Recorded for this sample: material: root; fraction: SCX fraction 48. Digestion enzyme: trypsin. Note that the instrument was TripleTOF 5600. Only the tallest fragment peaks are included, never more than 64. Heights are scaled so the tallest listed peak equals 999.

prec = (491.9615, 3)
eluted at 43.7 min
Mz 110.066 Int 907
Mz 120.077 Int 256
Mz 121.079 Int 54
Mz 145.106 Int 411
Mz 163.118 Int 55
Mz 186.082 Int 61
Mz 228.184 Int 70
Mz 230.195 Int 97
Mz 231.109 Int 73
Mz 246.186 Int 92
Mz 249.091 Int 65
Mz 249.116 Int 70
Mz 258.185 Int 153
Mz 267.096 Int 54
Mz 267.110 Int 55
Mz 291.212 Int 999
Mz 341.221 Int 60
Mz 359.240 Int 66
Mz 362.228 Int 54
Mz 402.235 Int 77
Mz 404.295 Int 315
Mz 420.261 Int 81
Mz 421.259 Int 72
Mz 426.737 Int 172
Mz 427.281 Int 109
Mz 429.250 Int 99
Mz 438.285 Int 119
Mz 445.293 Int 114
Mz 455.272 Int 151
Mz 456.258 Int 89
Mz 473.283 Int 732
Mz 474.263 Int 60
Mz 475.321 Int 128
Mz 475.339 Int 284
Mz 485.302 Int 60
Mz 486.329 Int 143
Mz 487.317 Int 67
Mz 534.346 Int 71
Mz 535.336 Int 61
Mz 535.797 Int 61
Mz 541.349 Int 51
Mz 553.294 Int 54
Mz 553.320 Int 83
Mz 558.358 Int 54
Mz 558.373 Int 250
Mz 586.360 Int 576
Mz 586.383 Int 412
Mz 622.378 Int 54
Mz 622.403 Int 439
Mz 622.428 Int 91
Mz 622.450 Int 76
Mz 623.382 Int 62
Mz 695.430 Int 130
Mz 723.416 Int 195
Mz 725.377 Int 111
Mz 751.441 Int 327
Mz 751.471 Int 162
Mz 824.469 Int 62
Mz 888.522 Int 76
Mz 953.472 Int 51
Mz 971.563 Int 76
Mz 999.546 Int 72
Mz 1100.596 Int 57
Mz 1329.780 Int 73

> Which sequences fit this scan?
(itraq4)-LTNIHEFALK(itraq4)
Estimated probability: 99%
Alternative assignments: none close

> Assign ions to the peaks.
- a1, 230.195
- internal HE, 267.110
- y1, 291.212
- b2, 359.240
- y2, 404.295
- b6++, 426.737
- a3, 445.293
- b3-H2O, 455.272
- b3-NH3, 456.258
- b3, 473.283
- y3, 475.339
- b8++, 535.797
- a4, 558.373
- b4, 586.360
- y4, 622.403
- a5, 695.430
- b5, 723.416
- y5, 751.441
- y6, 888.522
- b7, 999.546

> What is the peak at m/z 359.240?
The peak at m/z 359.240 is assigned to b2, which represents the first 2 residues (LT), charge 1+.

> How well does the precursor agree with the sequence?
Error +2.2 ppm vs. calculated m/z 491.9604.

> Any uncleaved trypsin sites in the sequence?
None were missed.